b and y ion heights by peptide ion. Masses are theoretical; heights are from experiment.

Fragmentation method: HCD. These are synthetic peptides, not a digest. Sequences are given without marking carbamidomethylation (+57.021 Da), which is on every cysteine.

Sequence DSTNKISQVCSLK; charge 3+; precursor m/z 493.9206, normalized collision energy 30
[147.113,100] (y1)
[821.419,89] (y7)
[606.328,77] (y5)
[507.260,76] (y4)
[639.348,39] (y11^2+)
[934.503,35] (y8)
[734.387,29] (y6)
[588.824,29] (y10^2+)
[203.066,27] (b2)
[260.197,26] (y2)
[347.229,22] (y3)
[531.802,21] (y9^2+)

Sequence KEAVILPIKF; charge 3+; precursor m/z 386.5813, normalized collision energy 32
[294.181,100] (y2)
[541.334,79] (b5)
[428.250,60] (b4)
[504.318,50] (y4)
[252.663,32] (y4^2+)
[258.145,27] (b2)
[329.182,17] (b3)
[407.265,15] (y3)
[617.402,7] (y5)
[166.086,3] (y1)

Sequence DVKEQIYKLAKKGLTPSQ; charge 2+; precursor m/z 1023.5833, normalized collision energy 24
[858.504,100] (y8)
[858.506,100] (b15^2+)
[331.161,77] (y3)
[966.070,37] (y17^2+)
[432.209,27] (y4)
[950.549,25] (b17^2+)
[1716.005,25] (b15)
[730.409,23] (y7)
[929.541,21] (y9)
[1042.625,19] (y10)
[1444.852,18] (b12)
[1117.625,17] (b9)
[1004.541,16] (b8)
[602.314,16] (y6)
[1333.784,16] (y12)
[1316.757,15] (b11)
[916.536,14] (y16^2+)
[1188.662,13] (b10)
[852.488,12] (y15^2+)
[713.383,12] (b6)
[1614.958,11] (b14)
[876.446,10] (b7)
[1170.720,10] (y11)
[807.983,9] (b14^2+)
[600.299,8] (b5)
[472.240,8] (b4)
[907.033,8] (b16^2+)
[1446.868,5] (y13)
[1574.927,5] (y14)
[787.967,5] (y14^2+)
[147.076,5] (y1)
[234.108,3] (y2)
[343.198,3] (b3)
[1501.874,2] (b13)
[545.293,2] (y5)
[722.930,2] (b12^2+)

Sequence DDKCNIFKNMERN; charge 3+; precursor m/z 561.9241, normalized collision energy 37
[663.288,100] (y5)
[549.245,49] (y4)
[791.383,41] (y6)
[938.451,27] (y7)
[633.230,24] (b5)
[418.204,16] (y3)
[133.061,13] (y1)
[289.162,12] (y2)
[746.314,11] (b6)
[396.195,11] (y6^2+)
[519.187,9] (b4)
[727.356,7] (y11^2+)
[469.729,6] (y7^2+)
[231.061,5] (b2)
[359.156,5] (b3)
[583.293,4] (y9^2+)
[526.271,4] (y8^2+)
[1051.535,4] (y8)
[893.382,3] (b7)
[776.356,2] (b12^2+)
[1165.578,2] (y9)
[317.118,2] (b5^2+)
[784.869,2] (y12^2+)
[568.264,1] (b9^2+)

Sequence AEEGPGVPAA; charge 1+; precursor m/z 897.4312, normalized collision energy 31
[258.145,100] (y3)
[640.294,96] (b7)
[541.225,30] (b6)
[511.287,19] (y6)
[201.087,12] (b2)
[387.151,8] (b4)
[357.213,7] (y4)
[330.130,7] (b3)
[568.309,7] (y7)
[484.204,3] (b5)
[808.384,3] (b9)

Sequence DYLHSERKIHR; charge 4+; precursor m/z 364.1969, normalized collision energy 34
[354.869,100] (y8^3+)
[463.270,68] (y7^2+)
[531.799,36] (y8^2+)
[175.119,36] (y1)
[392.563,18] (y9^3+)
[312.178,9] (y2)
[419.754,6] (y6^2+)
[309.182,5] (y7^3+)
[588.341,4] (y9^2+)
[425.262,4] (y3)
[553.357,3] (y4)
[156.593,2] (y2^2+)
[446.918,2] (y10^3+)
[279.098,2] (b2)
[237.158,1] (y5^3+)
[213.135,1] (y3^2+)
[427.223,1] (b10^3+)
[277.182,1] (y4^2+)
[280.172,1] (y6^3+)

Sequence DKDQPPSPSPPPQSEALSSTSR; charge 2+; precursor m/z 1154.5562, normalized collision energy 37
[911.453,100] (y18^2+)
[1356.675,70] (y13)
[678.841,50] (y13^2+)
[1540.760,46] (y15)
[1259.623,33] (y12)
[630.315,25] (y12^2+)
[1724.845,24] (y17)
[1162.570,21] (y11)
[721.384,18] (y7)
[359.156,13] (b3)
[487.215,13] (b4)
[537.263,12] (y5)
[1821.898,12] (y18)
[937.458,11] (y9)
[1627.792,10] (y16)
[768.352,9] (b7)
[1443.707,9] (y14)
[244.129,8] (b2)
[584.267,7] (b5)
[850.427,7] (y8)
[175.119,7] (y1)
[650.347,7] (y6)
[450.231,7] (y4)
[862.926,6] (y17^2+)
[952.437,5] (b9)
[581.789,4] (y11^2+)
[681.320,3] (b6)
[363.199,3] (y3)
[865.405,3] (b8)
[262.151,2] (y2)
[814.400,2] (y16^2+)
[1065.517,2] (y10)
[622.301,2] (b12^2+)
[770.884,2] (y15^2+)
[1146.543,1] (b11)